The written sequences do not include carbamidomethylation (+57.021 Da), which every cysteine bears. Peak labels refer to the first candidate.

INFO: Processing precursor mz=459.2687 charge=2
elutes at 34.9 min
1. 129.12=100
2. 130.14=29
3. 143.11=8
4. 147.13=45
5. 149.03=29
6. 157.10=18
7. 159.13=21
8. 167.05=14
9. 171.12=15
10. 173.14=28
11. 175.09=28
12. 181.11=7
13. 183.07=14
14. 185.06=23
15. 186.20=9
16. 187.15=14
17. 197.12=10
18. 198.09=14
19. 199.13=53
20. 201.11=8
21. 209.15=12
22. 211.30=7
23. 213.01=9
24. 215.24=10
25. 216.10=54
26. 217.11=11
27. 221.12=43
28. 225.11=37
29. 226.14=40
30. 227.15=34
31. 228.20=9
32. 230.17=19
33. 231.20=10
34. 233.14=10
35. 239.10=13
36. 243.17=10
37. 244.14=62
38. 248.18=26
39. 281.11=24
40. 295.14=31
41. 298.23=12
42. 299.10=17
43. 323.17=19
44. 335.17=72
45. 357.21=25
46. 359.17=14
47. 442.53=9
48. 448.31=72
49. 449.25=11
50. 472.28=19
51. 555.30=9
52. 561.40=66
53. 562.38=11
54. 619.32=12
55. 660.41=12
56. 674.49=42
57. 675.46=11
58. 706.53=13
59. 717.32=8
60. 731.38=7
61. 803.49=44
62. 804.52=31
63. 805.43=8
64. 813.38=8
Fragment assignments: 147.13 (y(1) +K), 248.18 (y(2) +T), 335.17 (y(3) +S), 448.31 (y(4) +I), 561.40 (y(5) +I), 674.49 (y(6) +L), 803.49 (y(7) +E), 244.14 (b(2) +NE), 357.21 (b(3) +L), 129.12 (y(1)-H2O), 230.17 (y(2)-H2O), 226.14 (b(2)-H2O), 216.10 (a(2)), 449.25 (y(4) 13C), 562.38 (y(5) 13C), 675.46 (y(6) 13C)
Possible identities:
* NELIISTK [very strong, 99%]
Mods: none; Chemical formula: C40H72N10O14; Monoisotopic mass: 916.5229 Da; Intensity explained: 46%; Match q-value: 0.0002; Protein's organism: Mycolicibacterium smegmatis

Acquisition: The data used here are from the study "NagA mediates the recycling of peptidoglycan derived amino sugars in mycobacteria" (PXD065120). The specimen is from Mycolicibacterium smegmatis. Recorded for this sample: material: whole cells; medium: Middlebrook 7H9; time: mid-exponential phase (OD600 0.8); genotype: nagA deletion mutant. Digestion of the proteins employed trypsin. These spectra were measured on Orbitrap Fusion. Fragment tolerance: 0.5 m/z.